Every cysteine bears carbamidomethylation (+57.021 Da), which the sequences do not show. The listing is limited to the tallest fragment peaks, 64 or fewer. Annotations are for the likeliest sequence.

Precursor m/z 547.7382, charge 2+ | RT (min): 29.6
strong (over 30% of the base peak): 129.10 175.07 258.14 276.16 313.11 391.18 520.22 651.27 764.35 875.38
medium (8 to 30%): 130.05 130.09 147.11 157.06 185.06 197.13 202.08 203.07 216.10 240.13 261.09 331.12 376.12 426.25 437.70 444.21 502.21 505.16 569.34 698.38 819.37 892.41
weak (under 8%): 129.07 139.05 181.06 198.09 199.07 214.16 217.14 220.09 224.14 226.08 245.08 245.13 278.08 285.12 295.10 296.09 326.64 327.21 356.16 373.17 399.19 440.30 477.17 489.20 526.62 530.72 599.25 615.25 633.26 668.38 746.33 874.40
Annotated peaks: 147.11 is y1 +K; 276.16 is y2 +E; 391.18 is y3 +D; 520.22 is y4 +E; 651.27 is y5 +M; 764.35 is y6 +L; 892.41 is y7 +Q; 203.07 is b2 +DS; 331.12 is b3 +Q; 444.21 is b4 +L; 129.10 is y1-H2O; 130.09 is y1-NH3; 258.14 is y2-H2O; 373.17 is y3-H2O; 502.21 is y4-H2O; 633.26 is y5-H2O; 874.40 is y7-H2O; 875.38 is y7-NH3; 437.70 is y7-H2O++; 185.06 is b2-H2O; 313.11 is b3-H2O; 175.07 is a2; 198.09 is SQ-H2O internal; 216.10 is SQ internal; 217.14 is LM-CO internal; 245.08 is ED internal; 245.13 is LM internal; 261.09 is ME internal; 376.12 is MED internal; 489.20 is LMED internal; 505.16 is MEDE internal
Possible sequences:
#1 DSQLMEDEK: 99%
Mods: none
Theoretical neutral mass: 1093.4598 Da
Precursor error: +1.9 ppm
Explained intensity: 78%
Bond coverage: 7 of 8
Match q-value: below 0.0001
From protein: Elongin-B (LOC113493415, A0A7E5VFX1)
Position in protein: 48-56
Species: Trichoplusia ni
Observed mass: 1093.462 Da
Stretches of unproven order: D1-S2

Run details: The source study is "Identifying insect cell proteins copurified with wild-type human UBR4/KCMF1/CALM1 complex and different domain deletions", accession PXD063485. Material from Trichoplusia ni was analysed. The sample: strain: High Five cells; material: purified recombinant human UBR4/KCMF1/CALM1 complex with copurified insect proteins; extract: HisTrap affinity and size-exclusion purification. Digestion: trypsin. These are HCD spectra acquired on Orbitrap Exploris 480.